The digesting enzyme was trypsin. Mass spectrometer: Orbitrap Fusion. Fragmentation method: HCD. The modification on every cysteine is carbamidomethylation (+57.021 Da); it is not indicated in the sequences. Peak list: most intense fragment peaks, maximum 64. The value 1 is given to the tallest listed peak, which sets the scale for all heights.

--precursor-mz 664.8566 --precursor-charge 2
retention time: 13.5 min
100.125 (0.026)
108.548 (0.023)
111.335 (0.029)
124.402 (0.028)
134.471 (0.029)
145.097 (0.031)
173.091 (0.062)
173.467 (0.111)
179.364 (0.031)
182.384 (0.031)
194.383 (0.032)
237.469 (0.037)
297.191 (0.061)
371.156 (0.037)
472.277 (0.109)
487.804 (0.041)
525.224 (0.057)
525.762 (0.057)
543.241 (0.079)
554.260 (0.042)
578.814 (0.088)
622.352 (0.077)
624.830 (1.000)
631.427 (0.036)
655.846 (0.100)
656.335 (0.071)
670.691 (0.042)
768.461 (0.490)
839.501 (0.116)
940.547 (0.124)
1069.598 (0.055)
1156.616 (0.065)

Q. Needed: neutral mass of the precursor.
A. Evaluating 2 × (m/z − 1.00728) gives 1327.699 Da.

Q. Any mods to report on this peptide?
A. None to report.

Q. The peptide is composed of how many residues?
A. 13 residues long.

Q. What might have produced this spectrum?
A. TASETAPAKPEVK, secure

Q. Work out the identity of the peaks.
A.
| m/z | ion |
|---|---|
| 768.46 | y7+ |
| 940.55 | y9+ |
| 839.50 | y8+ |
| 472.28 | y4+ |
| 655.85 | precursor-H2O++ |
| 578.81 | y11++ |
| 543.24 | b6-H2O+ |
| 622.35 | int PAKPEV |
| 656.34 | precursor-NH3++ |
| 1156.62 | y11+ |
| 173.09 | b2+ |
| 297.19 | int PAK |
| 1069.60 | y10+ |
| 371.16 | b4-H2O+ |
| 145.10 | a2+ |

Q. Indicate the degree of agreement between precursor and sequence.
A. The m/z should be 664.8564 in theory, so the error is +0.2 ppm.

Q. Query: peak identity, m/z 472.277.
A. mz=472.277; ion=y4+; description=the last 4 residues (PEVK), charge 1+

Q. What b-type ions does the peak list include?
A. b2.

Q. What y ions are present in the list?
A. y4, y7, y8, y9, y10 and y11.